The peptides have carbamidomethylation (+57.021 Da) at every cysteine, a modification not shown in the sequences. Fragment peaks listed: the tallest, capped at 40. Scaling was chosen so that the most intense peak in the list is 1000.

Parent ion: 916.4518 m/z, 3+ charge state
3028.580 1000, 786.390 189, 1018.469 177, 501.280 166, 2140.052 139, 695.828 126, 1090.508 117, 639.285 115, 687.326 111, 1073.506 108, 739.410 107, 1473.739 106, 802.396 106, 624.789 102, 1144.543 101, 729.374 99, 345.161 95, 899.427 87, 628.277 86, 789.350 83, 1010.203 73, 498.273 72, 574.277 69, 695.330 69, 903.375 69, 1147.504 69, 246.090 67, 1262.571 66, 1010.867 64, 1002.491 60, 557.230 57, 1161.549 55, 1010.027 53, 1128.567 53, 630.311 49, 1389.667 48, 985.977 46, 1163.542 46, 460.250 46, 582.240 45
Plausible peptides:
- NMVTGAAQM[Oxidation]DGAILVVAATDGPM[Oxidation]PQTR: 0.90
Modified residues: oxidation on M9 and oxidation on M23
Monoisotopic mass: 2746.3088 Da
Intensity explained: 21%
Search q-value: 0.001
Protein: Elongation factor Tu (tuf, A5FIJ9)
Interpreted peaks:
3028.580 1000 "?", 786.390 189 "?", 1018.469 177 "y9+", 501.280 166 "y4+", 2140.052 139 "?", 695.828 126 "?", 1090.508 117 "?", 639.285 115 "?", 687.326 111 "?", 1073.506 108 "?", 739.410 107 "?", 1473.739 106 "?", 802.396 106 "y7+", 624.789 102 "?", 1144.543 101 "?", 729.374 99 "?", 345.161 95 "b3+", 899.427 87 "?", 628.277 86 "b7-NH3+", 789.350 83 "?", 1010.203 73 "?", 498.273 72 "?", 574.277 69 "b6+", 695.330 69 "?", 903.375 69 "b9-NH3+", 1147.504 69 "?", 246.090 67 "b2+", 1262.571 66 "?", 1010.867 64 "?", 1002.491 60 "?", 557.230 57 "?", 1161.549 55 "?", 1010.027 53 "?", 1128.567 53 "?", 630.311 49 "y12++", 1389.667 48 "b14+", 985.977 46 "?", 1163.542 46 "?", 460.250 46 "?", 582.240 45 "?"

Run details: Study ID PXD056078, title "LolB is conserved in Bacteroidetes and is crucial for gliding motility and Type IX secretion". In terms of species, the sample is from Flavobacterium johnsoniae. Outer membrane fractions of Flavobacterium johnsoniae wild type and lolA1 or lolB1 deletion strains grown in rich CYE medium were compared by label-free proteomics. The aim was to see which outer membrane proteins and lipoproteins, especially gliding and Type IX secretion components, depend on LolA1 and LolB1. Digest: trypsin. Instrument: timsTOF Pro.